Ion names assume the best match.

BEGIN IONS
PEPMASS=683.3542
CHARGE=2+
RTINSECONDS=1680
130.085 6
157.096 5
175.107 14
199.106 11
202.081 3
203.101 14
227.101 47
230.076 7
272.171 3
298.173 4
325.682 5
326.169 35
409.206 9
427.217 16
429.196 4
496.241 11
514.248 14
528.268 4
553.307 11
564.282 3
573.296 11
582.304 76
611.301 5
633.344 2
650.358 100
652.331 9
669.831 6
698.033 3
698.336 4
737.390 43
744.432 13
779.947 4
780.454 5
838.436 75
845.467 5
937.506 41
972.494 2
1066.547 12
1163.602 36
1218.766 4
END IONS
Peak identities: 650.358 y6 | 582.304 y11^2+ | 838.436 y8 | 227.101 int(PE) | 737.390 y7 | 937.506 y9 | 1163.602 y11 | 326.169 int(PEV) | 427.217 int(TPEV) | 175.107 a2 | 203.101 b2 | 514.248 int(PEVTS) | 1066.547 y10 | 573.296 y11-18^2+ | 199.106 int(TP) | 553.307 y5 | 611.301 b6-18 | 325.682 y6^2+ | 429.196 b4 | 698.336 b7-18 | 528.268 b5 | 272.171 y2
Putative peptide: TTPEVTSPPPSPR
Assignment confidence: 0.99
Runners-up: n/a
Mass error: +0.2 ppm; Explained intensity: 85%; Bond coverage: 8 of 12; Protein's organism: Homo sapiens; Neutral mass: 1364.694 Da; Order taken from the database: P9-S11, P12-R13

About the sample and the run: Biological source: Homo sapiens. Fragmentation = HCD.